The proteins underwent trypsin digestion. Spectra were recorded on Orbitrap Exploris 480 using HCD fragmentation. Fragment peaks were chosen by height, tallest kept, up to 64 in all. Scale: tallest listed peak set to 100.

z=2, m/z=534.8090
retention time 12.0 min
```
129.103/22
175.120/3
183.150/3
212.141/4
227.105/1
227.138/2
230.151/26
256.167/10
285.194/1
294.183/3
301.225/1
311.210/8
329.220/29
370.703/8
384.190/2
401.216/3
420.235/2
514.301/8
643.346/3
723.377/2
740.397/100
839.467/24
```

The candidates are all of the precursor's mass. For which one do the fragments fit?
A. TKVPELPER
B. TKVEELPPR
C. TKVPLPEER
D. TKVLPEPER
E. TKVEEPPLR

A, peptide TKVPELPER. Matches among the b and y ions: 10 for A, 7 for B, 8 for C, 8 for D and 7 for E.

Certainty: secure
Fragment assignments:
- y1, 175.12
- y3, 401.22
- y4, 514.30
- y5, 643.35
- y6, 740.40
- y6^2+, 370.70
- y7, 839.47
- y7^2+, 420.24
- b2, 230.15
- b3, 329.22
- y3-17, 384.19
- y6-17, 723.38
- b2-18, 212.14
- b3-18, 311.21
- a3, 301.23
- int(PE), 227.11